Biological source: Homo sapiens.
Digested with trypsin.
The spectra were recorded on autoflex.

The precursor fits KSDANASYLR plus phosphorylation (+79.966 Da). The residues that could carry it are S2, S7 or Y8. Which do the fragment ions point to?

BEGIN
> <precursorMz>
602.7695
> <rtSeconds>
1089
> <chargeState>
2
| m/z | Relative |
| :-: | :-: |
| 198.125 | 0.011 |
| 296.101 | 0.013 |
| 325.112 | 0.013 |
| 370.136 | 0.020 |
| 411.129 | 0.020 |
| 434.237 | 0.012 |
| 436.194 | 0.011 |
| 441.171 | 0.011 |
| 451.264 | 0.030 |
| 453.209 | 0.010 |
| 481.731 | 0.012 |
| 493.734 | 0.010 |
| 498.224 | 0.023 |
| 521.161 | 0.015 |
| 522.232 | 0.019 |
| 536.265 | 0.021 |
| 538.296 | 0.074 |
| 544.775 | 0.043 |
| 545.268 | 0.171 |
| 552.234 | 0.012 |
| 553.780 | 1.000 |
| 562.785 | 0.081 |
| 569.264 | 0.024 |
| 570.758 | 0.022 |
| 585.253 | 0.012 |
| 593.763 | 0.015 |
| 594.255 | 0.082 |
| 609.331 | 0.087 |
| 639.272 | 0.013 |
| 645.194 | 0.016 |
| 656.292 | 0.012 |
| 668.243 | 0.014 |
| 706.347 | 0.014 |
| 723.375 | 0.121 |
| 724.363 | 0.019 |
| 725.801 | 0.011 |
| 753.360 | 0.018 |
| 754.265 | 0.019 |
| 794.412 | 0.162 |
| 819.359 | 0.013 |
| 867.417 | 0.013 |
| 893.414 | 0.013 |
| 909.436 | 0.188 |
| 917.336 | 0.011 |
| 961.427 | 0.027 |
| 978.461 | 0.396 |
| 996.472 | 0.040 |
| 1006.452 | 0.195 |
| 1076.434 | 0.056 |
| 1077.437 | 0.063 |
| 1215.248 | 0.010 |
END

The peptide is KS(+79.97)DANASYLR; the site is S2. Ion(s) y6+ at 723.375, y7+ at 794.412 and y8+ at 909.436: match for S2, no match for S7. Modification at S2 explains y6+ at 723.375, y7+ at 794.412 and y8+ at 909.436; modification at Y8 does not.

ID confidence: 99%
What each peak is: 198.125 b2-H3PO4+, 296.101 b2+, 411.129 b3+, 434.237 y3-NH3+, 451.264 y3+, 498.224 b5-H3PO4+, 538.296 y4+, 553.780 p-H3PO4++, 569.264 b6-H3PO4+, 593.763 p-H2O++, 594.255 p-NH3++, 609.331 y5+, 656.292 b7-H3PO4+, 706.347 y6-NH3+, 723.375 y6+, 754.265 b7+, 794.412 y7+, 819.359 b8-H3PO4+, 909.436 y8+, 917.336 b8+, 978.461 y9-H3PO4+, 1076.434 y9+, 1077.437 y9+ isotope